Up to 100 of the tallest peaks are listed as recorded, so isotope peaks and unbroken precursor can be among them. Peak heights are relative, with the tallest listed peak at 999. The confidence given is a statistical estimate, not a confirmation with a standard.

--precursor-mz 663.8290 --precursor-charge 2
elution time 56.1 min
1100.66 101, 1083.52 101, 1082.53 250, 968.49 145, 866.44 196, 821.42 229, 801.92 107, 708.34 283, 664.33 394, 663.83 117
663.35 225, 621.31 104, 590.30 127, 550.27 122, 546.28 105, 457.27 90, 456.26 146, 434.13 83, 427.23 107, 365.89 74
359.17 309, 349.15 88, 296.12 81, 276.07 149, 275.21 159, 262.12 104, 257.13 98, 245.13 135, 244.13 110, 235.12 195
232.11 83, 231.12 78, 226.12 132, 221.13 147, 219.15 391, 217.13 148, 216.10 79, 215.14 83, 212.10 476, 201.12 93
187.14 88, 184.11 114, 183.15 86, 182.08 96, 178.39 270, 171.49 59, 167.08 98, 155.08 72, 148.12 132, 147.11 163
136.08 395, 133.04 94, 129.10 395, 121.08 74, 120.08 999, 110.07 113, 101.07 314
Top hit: FPNFLSAC(cam)DKK, 0.99
Modified residues: carbamidomethylation on C8 | Molecular formula: C60H91N15O17S | Calculated mass: 1325.6438 Da | Explained intensity: 41% | Bond coverage: 9 of 10 | Cleavage: one end was not made by the enzyme | Order not fixed by the main ion series: C8-D9
Identified fragments:
120.08  imm. F
129.10  y1-H2O
359.17  b3
708.34  y6
1082.53  y9
821.42  y7
147.11  y1
275.21  y2
217.13  a2
968.49  y8
245.13  b2
590.30  y10^2
550.27  y4
663.83  precursor^2
621.31  y5
1083.52  y9 M+1
133.04  imm. C(cam)
434.13  int. SAC(cam)D
121.08  imm. F M+1

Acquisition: Sample: Homo sapiens. Sample details: material: facial skin (microdermabrasion sample). Enzyme: trypsin. The fragmentation method was HCD, and the measurements were made on Orbitrap Fusion Lumos.